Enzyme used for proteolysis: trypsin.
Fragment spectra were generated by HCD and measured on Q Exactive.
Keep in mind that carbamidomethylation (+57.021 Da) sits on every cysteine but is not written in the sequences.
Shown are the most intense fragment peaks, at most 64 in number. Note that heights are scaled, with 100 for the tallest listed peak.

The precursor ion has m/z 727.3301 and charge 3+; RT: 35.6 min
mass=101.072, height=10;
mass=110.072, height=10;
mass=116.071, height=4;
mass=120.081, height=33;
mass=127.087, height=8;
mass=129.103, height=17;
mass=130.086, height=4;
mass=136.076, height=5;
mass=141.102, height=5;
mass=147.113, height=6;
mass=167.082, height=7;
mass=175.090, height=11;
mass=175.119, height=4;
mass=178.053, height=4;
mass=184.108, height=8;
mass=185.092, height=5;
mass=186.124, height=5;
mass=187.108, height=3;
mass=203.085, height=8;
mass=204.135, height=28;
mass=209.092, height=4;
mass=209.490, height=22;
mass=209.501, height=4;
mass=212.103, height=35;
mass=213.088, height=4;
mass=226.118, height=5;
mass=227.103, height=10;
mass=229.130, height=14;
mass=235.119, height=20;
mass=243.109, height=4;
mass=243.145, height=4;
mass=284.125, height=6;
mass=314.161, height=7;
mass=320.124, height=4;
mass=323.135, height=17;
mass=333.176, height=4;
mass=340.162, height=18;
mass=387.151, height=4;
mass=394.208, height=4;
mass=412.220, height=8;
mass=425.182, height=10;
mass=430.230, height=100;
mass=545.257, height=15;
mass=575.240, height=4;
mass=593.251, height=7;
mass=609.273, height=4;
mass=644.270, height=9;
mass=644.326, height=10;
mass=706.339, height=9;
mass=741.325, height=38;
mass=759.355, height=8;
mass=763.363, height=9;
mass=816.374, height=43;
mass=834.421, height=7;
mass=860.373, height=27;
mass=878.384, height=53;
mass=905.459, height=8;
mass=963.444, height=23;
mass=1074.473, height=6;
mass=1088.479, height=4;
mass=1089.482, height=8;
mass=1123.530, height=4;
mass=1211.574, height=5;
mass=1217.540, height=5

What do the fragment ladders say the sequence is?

Precursor m/z 727.3301 at 3+ works out to 2178.968 Da neutral mass.

Series: y; read from: C-terminus; start: water plus a proton (19.018):
y1 147.113: +128.095 = K
y2 204.135: +57.022 = G
y3 333.176: +129.041 = E
y4 430.230: +97.054 = P
y5 545.257: +115.027 = D
y6 644.326: +99.069 = V
y7 759.355: +115.029 = D
y8 816.374: +57.019 = G
y9 963.444: +147.070 = F
Last y ion to MH+: 1216.53 = unidentified residues

b ladder from the N-terminus, baseline proton = 1.007:
b2 235.119: +234.112 = possibly A + Y, or F + S, or H + P
b(n) 593.251: +358.132 = unidentified residues
b(n) 706.339: +113.088 = L/I
b(n) 763.363: +57.024 = G
b(n) 878.384: +115.021 = D
b(n) 1089.482: +211.098 = possibly N + P
b(n) 1217.540: +128.058 = Q

So far the sequence reads <234.112><358.132>LGD<211.098>QFGDVDPEGK, with masses in place of the unread parts. Each L may be isoleucine.

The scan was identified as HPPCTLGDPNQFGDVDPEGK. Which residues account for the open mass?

Gap 234.112 -> HP (234.112)
Gap 358.132 -> PC(cam)T (358.131)
Gap 211.098 -> PN (211.096)
Calculated mass 2178.964 Da; observed 2178.968 Da.

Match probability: 0.99
Explained peaks: imm(Q) 101.07, imm(H) 110.07, imm(F) 120.08, y1-H2O 129.10, y1-NH3 130.09, y1 147.11, int. PN-CO 184.11, int. DP-CO 185.09, y2-H2O 186.12, y2-NH3 187.11, y2 204.14, int. PE-H2O 209.09, int. PN 212.10, int. DP 213.09, int. PE 227.10, b2 235.12, int. NQ 243.11, int. PEG 284.13, b3-H2O 314.16, int. FGD 320.12, y3 333.18, int. PNQ 340.16, int. GDVD 387.15, y4-H2O 412.22, y4 430.23, y5 545.26, b5-H2O 575.24, b5 593.25, b11++ 609.27, int. PCTLGD 644.27, y6 644.33, b6 706.34, y7 759.36, b7 763.36, y8 816.37, b8-H2O 860.37, b8 878.38, y9 963.44, y10-NH3 1074.47, b10 1089.48, b11 1217.54